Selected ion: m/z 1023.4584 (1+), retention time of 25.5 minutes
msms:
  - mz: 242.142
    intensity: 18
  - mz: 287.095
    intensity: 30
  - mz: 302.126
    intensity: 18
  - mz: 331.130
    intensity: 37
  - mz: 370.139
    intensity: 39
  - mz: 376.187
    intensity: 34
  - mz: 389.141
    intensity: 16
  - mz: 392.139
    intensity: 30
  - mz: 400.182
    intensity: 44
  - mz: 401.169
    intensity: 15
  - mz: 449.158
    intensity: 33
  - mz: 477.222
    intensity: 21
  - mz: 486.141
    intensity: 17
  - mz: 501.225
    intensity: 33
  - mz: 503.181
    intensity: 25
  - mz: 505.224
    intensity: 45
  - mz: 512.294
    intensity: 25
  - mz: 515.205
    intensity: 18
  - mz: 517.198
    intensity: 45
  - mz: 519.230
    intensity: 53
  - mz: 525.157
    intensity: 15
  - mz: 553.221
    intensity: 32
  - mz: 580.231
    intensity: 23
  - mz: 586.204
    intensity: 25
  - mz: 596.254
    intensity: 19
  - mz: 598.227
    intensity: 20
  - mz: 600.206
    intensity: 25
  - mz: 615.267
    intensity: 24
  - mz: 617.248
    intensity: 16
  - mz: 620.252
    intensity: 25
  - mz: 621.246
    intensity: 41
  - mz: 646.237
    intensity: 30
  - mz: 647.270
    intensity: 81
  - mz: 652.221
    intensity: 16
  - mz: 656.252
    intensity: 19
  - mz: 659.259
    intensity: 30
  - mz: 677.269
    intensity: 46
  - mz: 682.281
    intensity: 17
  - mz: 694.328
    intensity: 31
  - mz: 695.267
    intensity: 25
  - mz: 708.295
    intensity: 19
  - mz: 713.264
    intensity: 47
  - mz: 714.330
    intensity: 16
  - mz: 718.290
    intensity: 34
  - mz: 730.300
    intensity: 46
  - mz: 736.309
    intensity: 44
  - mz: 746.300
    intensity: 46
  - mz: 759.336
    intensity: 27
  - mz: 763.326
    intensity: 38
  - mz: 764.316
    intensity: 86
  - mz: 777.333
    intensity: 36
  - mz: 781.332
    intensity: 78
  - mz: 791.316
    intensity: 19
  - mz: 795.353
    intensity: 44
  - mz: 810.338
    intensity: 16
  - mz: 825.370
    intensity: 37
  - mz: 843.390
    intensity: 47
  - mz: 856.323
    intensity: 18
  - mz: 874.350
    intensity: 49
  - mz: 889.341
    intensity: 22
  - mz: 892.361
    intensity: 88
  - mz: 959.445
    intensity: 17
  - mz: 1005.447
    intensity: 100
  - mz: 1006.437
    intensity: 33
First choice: VEFEDGSQL (prob. 60%) / VEFEDGSQI (prob. 35%)
Measured neutral mass: 1022.451 Da
Marked peaks for the leading candidate:
519.230 y5
795.353 y7
376.187 b3
505.224 b4
620.252 b5
677.269 b6
764.316 b7
892.361 b8
501.225 y5-H2O
777.333 y7-H2O
659.259 b6-H2O
746.300 b7-H2O
874.350 b8-H2O
736.309 a7
1005.447 precursor-H2O
1006.437 precursor-NH3
392.139 internal FED
449.158 internal FEDG
Probably mixed in: NTDLGNDLY [z=1] - b6 615.267, y6 694.328, b7 730.300, b8 843.390

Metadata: Derived from Homo sapiens. Experimental condition: material: pleural effusion cells; clinical group: epithelioid malignant pleural mesothelioma; extract: HLA class I peptides (W6/32 immunoprecipitation). Take into account that no protease digestion was applied to these peptides. Acquisition instrument: Bruker Daltonics timsTOF series.